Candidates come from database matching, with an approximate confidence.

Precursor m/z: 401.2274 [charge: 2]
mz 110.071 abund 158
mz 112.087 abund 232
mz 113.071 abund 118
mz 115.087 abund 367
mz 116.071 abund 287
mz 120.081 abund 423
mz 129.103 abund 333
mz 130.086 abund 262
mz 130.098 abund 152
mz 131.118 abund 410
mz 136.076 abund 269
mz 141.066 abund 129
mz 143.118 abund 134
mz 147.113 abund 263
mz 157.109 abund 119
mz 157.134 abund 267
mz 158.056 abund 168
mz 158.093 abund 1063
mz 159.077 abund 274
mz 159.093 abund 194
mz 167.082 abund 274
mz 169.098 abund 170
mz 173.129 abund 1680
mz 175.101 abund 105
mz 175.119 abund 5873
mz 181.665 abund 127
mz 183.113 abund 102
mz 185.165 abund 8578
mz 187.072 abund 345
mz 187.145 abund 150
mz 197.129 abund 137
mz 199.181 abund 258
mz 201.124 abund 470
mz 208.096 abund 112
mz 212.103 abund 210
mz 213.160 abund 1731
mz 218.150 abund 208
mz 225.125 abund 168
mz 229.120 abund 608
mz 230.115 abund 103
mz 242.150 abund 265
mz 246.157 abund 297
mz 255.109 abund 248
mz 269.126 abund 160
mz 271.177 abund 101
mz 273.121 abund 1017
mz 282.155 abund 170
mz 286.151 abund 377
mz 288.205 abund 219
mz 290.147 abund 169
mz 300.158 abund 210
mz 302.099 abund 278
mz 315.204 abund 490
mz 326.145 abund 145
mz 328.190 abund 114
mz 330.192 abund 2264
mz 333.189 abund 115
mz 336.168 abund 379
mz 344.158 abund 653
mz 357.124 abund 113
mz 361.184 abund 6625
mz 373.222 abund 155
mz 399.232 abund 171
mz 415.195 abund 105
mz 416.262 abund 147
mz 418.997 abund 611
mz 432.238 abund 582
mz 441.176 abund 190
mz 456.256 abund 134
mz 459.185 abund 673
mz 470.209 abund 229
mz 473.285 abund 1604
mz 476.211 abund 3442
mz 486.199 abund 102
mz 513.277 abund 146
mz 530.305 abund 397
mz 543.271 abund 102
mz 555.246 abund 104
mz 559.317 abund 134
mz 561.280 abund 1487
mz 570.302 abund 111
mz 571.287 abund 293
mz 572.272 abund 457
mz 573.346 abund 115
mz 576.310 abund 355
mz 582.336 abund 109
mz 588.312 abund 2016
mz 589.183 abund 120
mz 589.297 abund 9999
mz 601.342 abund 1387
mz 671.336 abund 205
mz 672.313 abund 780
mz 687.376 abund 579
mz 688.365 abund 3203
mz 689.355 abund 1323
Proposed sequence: IVIDADR
Confidence in the match: very strong, 99%
Precursor mass error: +1.3 ppm | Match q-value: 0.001 | Observed mass: 800.440 Da | Residues the ladder does not order: none
Labelled peaks:
mz,ion
112.087,Imm-R-NH3
157.109,y(1)-H2O
158.093,y(1)-NH3
159.077,int(DA-CO)
175.119,y(1)
185.165,a(2)
187.072,int(DA)
201.124,int(ID-CO)
213.160,b(2)
229.120,int(ID)
273.121,y(2)-NH3
290.147,y(2)
300.158,int(IDA)
302.099,int(DAD)
328.190,int(VID)
344.158,y(3)-NH3
361.184,y(3)
459.185,y(4)-NH3
476.211,y(4)
571.287,y(5)-H2O
572.272,y(5)-NH3
589.297,y(5)
671.336,y(6)-NH3
688.365,y(6)

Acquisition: Source organism: Mycobacterium tuberculosis H37Rv. Digestion enzyme: trypsin. Which instrument? Orbitrap Eclipse.